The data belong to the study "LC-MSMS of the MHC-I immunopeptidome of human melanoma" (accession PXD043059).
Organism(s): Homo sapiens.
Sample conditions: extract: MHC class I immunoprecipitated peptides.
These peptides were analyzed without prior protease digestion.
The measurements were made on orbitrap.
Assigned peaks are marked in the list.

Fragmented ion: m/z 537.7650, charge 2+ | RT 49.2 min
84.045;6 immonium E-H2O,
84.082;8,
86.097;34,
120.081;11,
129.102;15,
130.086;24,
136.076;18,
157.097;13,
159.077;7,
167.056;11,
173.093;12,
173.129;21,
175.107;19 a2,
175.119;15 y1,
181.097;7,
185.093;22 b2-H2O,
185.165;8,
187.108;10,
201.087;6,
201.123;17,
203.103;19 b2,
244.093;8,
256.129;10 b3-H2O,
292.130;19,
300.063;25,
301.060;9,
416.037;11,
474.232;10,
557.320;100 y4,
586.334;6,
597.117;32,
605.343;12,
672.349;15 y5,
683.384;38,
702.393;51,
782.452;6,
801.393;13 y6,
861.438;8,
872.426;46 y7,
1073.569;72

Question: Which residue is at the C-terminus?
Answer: That is arginine (R).

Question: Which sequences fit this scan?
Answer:
- TTAEDPWVR: 0.99

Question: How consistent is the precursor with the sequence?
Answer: The calculated m/z equals 537.7644; accordingly, the error equals +1.2 ppm.